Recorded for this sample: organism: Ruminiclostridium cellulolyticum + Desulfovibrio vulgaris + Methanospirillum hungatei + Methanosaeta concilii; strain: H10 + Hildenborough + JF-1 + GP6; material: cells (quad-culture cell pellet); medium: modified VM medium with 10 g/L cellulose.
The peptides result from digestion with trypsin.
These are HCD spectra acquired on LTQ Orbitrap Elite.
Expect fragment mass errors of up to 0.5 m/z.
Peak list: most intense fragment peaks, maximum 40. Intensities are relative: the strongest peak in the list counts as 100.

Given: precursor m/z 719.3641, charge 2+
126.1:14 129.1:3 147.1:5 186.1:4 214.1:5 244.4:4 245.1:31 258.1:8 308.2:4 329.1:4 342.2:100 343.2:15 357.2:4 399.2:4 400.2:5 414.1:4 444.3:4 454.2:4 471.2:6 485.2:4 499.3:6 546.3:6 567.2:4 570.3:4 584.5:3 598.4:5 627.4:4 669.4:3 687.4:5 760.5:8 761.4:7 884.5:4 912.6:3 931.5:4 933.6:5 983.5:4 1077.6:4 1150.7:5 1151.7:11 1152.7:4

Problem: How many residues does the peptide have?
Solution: 15 residues in total.

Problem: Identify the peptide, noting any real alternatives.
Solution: GEAAAVAGEQVLPPE
Certainty: 99%

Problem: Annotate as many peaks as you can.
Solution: 245.1 (y2), 258.1 (b3), 329.1 (b4), 342.2 (y3), 400.2 (b5), 471.2 (a6), 499.3 (b6), 570.3 (b7), 627.4 (b8), 884.5 (b10), 983.5 (b11)

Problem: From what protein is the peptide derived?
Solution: Uncharacterized protein (MCON_2346, F4BY65, Methanothrix soehngenii), residues 185 to 199.